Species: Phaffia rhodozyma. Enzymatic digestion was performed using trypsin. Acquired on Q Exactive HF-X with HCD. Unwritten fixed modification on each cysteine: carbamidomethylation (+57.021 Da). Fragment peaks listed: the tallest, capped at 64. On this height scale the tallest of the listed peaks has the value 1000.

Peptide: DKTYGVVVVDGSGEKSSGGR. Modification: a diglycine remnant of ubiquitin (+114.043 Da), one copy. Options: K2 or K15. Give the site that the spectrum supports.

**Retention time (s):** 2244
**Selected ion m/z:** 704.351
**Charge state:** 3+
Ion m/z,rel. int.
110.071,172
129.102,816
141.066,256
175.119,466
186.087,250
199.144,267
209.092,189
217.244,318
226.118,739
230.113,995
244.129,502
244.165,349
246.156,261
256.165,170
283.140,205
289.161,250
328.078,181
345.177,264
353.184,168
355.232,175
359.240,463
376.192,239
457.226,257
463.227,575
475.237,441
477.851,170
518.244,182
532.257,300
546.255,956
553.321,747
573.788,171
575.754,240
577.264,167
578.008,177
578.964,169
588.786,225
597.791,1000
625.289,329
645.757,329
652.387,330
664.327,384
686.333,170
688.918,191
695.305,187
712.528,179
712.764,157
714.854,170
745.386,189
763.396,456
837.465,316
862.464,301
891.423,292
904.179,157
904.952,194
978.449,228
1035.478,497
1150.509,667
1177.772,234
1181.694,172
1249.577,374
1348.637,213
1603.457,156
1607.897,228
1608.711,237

It is K15, and not K2, that fits b2 at 244.129, y10 at 1035.478 and y11 at 1150.509. It is on K15, making the peptide DKTYGVVVVDGSGEK[+114.0429]SSGGR.

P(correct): 0.99
Labelled peaks:
* 175.12 = y1
* 289.16 = y3
* 376.19 = y4
* 463.23 = y5
* 353.18 = y6++
* 891.42 = y8
* 978.45 = y9
* 1035.48 = y10
* 518.24 = y10++
* 1150.51 = y11
* 575.75 = y11++
* 1249.58 = y12
* 625.29 = y12++
* 1348.64 = y13
* 244.13 = b2
* 345.18 = b3
* 664.33 = b6
* 763.40 = b7
* 862.46 = b8
* 226.12 = b2-H2O
* 745.39 = b7-H2O
* 256.17 = internal-GVV
* 355.23 = internal-GVVV